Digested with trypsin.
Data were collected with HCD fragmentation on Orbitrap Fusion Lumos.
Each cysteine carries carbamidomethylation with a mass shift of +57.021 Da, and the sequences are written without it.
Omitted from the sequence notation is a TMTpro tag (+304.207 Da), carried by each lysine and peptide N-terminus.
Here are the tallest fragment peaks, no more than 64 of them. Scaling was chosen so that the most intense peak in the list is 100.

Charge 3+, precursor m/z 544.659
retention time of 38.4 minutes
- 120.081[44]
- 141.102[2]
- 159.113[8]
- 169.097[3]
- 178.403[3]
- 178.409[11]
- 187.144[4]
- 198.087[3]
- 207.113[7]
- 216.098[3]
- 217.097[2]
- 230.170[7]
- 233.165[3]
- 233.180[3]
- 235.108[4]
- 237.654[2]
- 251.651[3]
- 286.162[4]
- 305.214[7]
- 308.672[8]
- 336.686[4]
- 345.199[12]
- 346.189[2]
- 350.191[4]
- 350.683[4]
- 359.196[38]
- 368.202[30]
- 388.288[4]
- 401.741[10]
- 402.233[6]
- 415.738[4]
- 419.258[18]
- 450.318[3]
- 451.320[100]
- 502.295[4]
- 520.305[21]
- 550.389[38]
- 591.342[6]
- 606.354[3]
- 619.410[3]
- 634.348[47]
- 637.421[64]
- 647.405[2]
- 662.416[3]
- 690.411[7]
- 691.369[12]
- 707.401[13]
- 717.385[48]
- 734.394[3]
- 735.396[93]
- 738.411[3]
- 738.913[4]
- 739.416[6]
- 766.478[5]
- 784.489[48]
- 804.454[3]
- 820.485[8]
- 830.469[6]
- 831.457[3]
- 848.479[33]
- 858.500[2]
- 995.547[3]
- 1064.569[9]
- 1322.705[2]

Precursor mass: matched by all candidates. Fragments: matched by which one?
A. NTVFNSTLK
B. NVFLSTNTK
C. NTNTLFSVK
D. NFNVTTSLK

Answer: C
Matched ions (b and y): 3 for A, 2 for B, 10 for C and 2 for D.

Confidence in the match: 99%
Ions assigned:
- imm(F), 120.081
- TN-H2O internal, 198.087
- FS-CO internal, 207.113
- TN internal, 216.098
- FS-H2O internal, 217.097
- FS internal, 235.108
- intact tag, 305.214
- b1, 419.258
- y1, 451.320
- b2-H2O, 502.295
- b2, 520.305
- y2, 550.389
- a3, 606.354
- y3-H2O, 619.410
- b3, 634.348
- y3, 637.421
- a4, 707.401
- b4-H2O, 717.385
- b4, 735.396
- y4-H2O, 766.478
- y4, 784.489
- a5, 820.485
- b5-H2O, 830.469
- b5-NH3, 831.457
- b5, 848.479
- b6, 995.547
- b7-H2O, 1064.569